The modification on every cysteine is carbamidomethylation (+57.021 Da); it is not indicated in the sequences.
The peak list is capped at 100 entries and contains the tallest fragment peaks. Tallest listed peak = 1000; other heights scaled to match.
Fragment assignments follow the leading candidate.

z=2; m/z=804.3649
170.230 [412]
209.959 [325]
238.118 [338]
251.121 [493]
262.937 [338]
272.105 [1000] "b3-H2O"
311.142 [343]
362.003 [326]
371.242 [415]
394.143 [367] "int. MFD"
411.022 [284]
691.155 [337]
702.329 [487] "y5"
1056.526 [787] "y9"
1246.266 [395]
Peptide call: GTMFDPSAVFYMNK (confidence 0.60)

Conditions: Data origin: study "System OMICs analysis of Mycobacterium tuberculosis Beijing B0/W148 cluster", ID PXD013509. Origin (species): Mycobacterium tuberculosis. Recorded for this sample: material: cells; medium: Middlebrook 7H9 with OADC; extract: whole-cell lysate, in-gel trypsin digest. Proteins were proteolysed with trypsin. These spectra were measured on Q Exactive.